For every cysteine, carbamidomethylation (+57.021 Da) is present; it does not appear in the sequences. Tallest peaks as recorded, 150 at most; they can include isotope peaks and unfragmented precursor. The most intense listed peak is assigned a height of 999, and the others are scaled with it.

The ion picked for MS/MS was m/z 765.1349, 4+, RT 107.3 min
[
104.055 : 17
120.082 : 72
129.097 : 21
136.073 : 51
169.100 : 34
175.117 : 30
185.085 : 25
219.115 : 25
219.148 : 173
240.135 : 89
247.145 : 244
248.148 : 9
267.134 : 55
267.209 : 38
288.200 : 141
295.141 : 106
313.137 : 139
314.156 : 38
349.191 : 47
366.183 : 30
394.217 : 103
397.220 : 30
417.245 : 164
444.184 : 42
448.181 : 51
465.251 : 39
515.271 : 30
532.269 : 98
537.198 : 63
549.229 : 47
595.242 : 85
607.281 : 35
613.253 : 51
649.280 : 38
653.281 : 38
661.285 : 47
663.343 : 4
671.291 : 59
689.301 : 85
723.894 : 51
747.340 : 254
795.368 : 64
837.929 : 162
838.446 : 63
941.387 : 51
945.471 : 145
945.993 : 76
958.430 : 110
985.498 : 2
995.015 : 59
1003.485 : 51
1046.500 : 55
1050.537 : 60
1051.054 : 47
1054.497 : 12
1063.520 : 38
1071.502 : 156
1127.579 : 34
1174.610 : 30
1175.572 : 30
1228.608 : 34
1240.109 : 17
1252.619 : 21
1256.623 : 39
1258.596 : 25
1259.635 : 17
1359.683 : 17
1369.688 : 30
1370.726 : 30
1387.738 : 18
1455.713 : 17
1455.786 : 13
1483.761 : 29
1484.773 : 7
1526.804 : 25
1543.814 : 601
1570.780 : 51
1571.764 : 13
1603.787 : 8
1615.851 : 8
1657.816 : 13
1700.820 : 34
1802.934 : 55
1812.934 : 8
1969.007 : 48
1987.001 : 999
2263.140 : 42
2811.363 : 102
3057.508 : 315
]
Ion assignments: y1+ (175.117), y2+ (288.200), y3+ (417.245), y4+ (532.269), y8+ (1063.520), y12++ (723.894), y13+ (1543.814), y13+++ (515.271), y14++ (837.929), y15+ (1802.934), y16++ (945.471), y17+ (1987.001), y18++ (1050.537), y19+ (2263.140), y21++ (1240.109), y24+ (2811.363), b2+ (247.145), b3+ (394.217), b4+ (465.251), b7+ (795.368), b8+ (958.430), b9+ (1071.502), y8-NH3+ (1046.500), y13-NH3+ (1526.804), y14-NH3+ (1657.816), y17-H2O+ (1969.007), y17-NH3++ (985.498), b8-NH3+ (941.387), b9-NH3+ (1054.497), a2+ (219.148), precursor+ (3057.508), internal PAA (240.135), internal FF (295.141), internal FAND (448.181), M immonium (104.055), F immonium (120.082), Y immonium (136.073), b2+ M+1 (248.148)
Call: VFFANDTYLPSQMPAALKPYRDDELR (confidence 0.99)
PTMs: none
Molecular formula: C139H209N35O41S
Bond coverage: 17 of 25
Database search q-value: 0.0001
Order not shown by the fragments: V1-F2, D6-T7, A15-K18, P19-D22

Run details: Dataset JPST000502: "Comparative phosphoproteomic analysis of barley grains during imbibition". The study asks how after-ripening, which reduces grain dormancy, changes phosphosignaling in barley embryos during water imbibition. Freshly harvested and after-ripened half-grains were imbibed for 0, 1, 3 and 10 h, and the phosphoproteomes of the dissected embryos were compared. Recorded for this sample: organism: Hordeum vulgare; strain: Golden Promise; material: embryo; extract: phosphopeptide enrichment (HAMMOC, titania). The protease here was trypsin. The experiment used TripleTOF 5600 as its mass spectrometer.